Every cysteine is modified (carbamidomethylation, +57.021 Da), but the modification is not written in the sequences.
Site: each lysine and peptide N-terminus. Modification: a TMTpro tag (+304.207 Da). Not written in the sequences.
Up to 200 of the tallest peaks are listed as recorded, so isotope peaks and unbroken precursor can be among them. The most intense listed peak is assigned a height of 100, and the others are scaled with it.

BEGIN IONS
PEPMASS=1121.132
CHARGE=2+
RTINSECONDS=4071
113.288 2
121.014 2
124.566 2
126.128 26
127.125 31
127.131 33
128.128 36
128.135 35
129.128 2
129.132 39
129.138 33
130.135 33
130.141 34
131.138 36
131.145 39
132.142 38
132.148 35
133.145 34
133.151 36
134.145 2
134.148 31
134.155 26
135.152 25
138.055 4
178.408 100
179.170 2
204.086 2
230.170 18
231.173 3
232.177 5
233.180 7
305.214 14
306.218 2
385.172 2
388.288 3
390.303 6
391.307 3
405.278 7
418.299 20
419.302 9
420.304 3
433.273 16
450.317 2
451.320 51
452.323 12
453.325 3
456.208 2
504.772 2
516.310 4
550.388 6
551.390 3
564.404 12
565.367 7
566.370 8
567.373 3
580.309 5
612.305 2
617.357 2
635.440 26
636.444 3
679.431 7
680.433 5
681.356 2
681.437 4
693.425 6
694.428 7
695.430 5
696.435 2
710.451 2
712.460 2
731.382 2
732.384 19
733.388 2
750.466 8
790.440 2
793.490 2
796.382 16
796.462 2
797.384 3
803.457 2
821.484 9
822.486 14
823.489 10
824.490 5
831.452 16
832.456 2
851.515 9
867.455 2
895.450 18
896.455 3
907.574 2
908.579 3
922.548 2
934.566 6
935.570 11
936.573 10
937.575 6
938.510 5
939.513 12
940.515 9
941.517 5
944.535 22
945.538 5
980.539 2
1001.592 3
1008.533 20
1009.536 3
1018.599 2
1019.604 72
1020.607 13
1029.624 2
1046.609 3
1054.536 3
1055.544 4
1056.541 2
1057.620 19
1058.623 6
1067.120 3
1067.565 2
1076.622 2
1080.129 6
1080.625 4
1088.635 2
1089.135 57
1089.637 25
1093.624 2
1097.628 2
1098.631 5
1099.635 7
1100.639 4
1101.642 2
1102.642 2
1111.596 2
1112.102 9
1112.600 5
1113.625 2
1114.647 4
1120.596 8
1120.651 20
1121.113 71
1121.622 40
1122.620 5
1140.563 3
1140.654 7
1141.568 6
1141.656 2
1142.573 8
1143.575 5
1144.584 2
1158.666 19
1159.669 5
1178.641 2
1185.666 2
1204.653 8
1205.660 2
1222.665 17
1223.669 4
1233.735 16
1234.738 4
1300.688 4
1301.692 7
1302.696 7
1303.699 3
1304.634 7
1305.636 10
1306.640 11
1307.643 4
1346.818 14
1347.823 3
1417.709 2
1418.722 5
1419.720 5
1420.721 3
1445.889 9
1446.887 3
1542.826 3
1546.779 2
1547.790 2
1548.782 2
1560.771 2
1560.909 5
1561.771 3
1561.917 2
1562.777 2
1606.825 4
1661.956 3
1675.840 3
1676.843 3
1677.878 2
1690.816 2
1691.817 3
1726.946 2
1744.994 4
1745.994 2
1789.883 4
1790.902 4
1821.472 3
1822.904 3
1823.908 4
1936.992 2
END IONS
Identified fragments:
mz,ion
451.320,y1 +K
564.404,y2 +L
635.440,y3 +A
750.466,y4 +D
851.515,y5 +T
922.548,y6 +A
1019.604,y7 +P
1233.735,y9 +LT
1346.818,y10 +L
1445.889,y11 +V
1560.909,y12 +D
1661.956,y13 +T
433.273,b1 +Q
580.309,b2 +M[+15.9949]
681.356,b3 +T
796.382,b4 +D
895.450,b5 +V
1008.533,b6 +L
1222.665,b8 +LT
1606.825,b12
1677.878,b13 +A
1001.592,y7-H2O
1102.642,y8-H2O
822.486,y13-H2O++
1744.994,y14-CH4SO
516.310,b2-CH4SO
617.357,b3-CH4SO
732.384,b4-CH4SO
831.452,b5-CH4SO
944.535,b6-CH4SO
1057.620,b7-CH4SO
1158.666,b8-CH4SO
1204.653,b8-H2O
1542.826,b12-CH4SO
1726.946,b14-CH4SO
405.278,a1
867.455,a5
980.539,a6
1089.135,p-CH4SO++
385.172,int PATD
456.208,int PATDA
305.214,cleaved tag
126.128,reporter
127.125,reporter
127.131,reporter
128.128,reporter
128.135,reporter
129.128,reporter
129.132,reporter
129.138,reporter
130.135,reporter
130.141,reporter
131.138,reporter
131.145,reporter
132.142,reporter
132.148,reporter
133.145,reporter
133.151,reporter
134.145,reporter
134.148,reporter
134.155,reporter
135.152,reporter
306.218,cleaved tag isotope
452.323,y1 isotope
453.325,y1 2nd isotope
636.444,y3 isotope
733.388,b4-CH4SO isotope
797.384,b4 isotope
832.456,b5-CH4SO isotope
896.455,b5 isotope
945.538,b6-CH4SO isotope
1009.536,b6 isotope
1020.607,y7 isotope
1058.623,b7-CH4SO isotope
1089.637,p-CH4SO++ isotope
1159.669,b8-CH4SO isotope
1205.660,b8-H2O isotope
1223.669,b8 isotope
1234.738,y9 isotope
1347.823,y10 isotope
1446.887,y11 isotope
1561.917,y12 isotope
1745.994,y14-CH4SO isotope
Rank 1: QM[+15.9949]TDVLLTPATDALK
Assignment confidence: 99%
Close rivals: none
PTMs: oxidation on M2
Calculated mass: 2240.2583 Da
Cleavages seen: 13 of 14
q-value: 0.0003
Protein's organism: Homo sapiens
Precursor neutral mass: 2240.249 Da
Order not shown by the fragments: L7-T8

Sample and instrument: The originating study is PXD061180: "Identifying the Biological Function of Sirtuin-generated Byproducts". The sample was prepared from Homo sapiens. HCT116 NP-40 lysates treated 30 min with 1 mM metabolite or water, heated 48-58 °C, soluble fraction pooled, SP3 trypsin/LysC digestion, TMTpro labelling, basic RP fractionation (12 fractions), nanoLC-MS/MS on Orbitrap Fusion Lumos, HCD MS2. Sample details: strain: HCT116; material: cell lysate; extract: soluble fraction after 48-58 °C heat gradient; multiplexed treatments: water control, O-acetyl-ADP-ribose, ADP-ribose, nicotinamide, NAD, AMP (1 mM each). The proteins underwent trypsin digestion. Instrument used: Orbitrap Fusion Lumos. Fragmentation used: HCD.